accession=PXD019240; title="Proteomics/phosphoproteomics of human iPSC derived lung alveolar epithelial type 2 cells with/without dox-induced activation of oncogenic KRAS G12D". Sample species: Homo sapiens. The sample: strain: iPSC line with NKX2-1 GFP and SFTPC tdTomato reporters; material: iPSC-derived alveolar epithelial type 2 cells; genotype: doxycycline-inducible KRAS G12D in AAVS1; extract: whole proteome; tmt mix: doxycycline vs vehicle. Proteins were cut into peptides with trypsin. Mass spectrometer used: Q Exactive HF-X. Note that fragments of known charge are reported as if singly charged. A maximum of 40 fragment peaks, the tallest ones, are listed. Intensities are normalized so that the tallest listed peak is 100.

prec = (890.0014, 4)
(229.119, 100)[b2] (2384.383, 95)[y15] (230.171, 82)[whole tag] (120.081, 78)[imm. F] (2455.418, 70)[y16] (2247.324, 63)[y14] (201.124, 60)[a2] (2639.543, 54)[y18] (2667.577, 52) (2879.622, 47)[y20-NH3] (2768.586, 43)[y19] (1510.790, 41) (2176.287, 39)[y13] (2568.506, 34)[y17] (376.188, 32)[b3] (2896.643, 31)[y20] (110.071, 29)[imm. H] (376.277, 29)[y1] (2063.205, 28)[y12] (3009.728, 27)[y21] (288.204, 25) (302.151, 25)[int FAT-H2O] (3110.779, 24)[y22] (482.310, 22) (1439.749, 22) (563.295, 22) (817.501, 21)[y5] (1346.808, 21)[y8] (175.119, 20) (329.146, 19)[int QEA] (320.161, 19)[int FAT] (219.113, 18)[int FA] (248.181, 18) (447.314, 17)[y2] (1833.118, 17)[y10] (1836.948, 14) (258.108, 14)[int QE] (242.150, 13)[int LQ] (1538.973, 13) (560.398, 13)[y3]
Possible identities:
  VEFATLQEALAHALTEK[+229.1629]EGK[+229.1629]DQELAK[+229.1629], high
Modified residues: a TMT 6/10/11-plex tag on K17, a TMT 6/10/11-plex tag on K20 and a TMT 6/10/11-plex tag on K26
Monoisotopic mass: 3555.9757 Da
Mass error: +0.2 ppm
Bond coverage: 19 of 25
Order not shown by the fragments: V1-E2, T15-E16, K17-E18, G19-D21, Q22-E23